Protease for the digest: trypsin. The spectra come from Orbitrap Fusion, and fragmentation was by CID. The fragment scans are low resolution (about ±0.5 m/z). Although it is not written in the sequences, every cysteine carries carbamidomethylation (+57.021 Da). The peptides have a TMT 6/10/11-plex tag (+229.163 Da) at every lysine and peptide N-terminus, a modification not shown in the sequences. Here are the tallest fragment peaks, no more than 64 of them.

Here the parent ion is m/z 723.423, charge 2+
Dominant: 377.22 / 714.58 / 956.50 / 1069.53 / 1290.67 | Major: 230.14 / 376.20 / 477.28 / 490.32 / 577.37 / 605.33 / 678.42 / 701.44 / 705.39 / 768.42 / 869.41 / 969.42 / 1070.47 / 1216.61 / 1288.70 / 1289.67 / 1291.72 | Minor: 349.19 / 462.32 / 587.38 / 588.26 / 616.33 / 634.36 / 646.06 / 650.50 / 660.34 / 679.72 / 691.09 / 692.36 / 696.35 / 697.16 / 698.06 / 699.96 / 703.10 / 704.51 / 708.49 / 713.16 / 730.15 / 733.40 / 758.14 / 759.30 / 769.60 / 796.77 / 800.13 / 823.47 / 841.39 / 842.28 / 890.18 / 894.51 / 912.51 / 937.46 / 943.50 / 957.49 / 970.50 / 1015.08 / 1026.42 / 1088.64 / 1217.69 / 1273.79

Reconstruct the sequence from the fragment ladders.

Precursor (2+) at m/z 723.423: neutral mass 1444.831 Da.

The y series is read from the C-terminus and starts from water plus a proton (19.018):
y1 376.20: +357.18 = K(+229.16)
y2 477.28: +101.08 = T
y3 605.33: +128.05 = Q
y4 768.42: +163.09 = Y
y5 869.41: +100.99 = T
y6 956.50: +87.09 = S
y7 1069.53: +113.03 = L/I
Gap between the last y ion and the whole peptide (MH+): 376.31 = F with the terminal +229.16

b series, read from the N-terminus, beginning at a proton (1.007):
b1 377.22: +376.21 = F with the terminal +229.16
b2 490.32: +113.10 = L/I
b3 577.37: +87.05 = S
b4 678.42: +101.05 = T
b5 841.39: +162.97 = Y
b6 969.42: +128.03 = Q
From the last b ion up to MH+ less water: 458.41 = a mass that would fit K(+229.16) + T

The match is FLSTYQTK (calculated mass 1444.833 Da). Note that the steps do not separate L from I.

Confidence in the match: 0.99
Annotation: 376.20 -> y1, 477.28 -> y2, 605.33 -> y3, 768.42 -> y4, 869.41 -> y5, 956.50 -> y6, 1069.53 -> y7, 377.22 -> b1, 490.32 -> b2, 577.37 -> b3, 678.42 -> b4, 841.39 -> b5, 969.42 -> b6, 587.38 -> y3-H2O, 660.34 -> b4-H2O, 823.47 -> b5-H2O, 349.19 -> a1, 462.32 -> a2, 650.50 -> a4, 714.58 -> precursor-H2O^2, 769.60 -> y4+i, 842.28 -> b5+i, 957.49 -> y6+i, 970.50 -> b6+i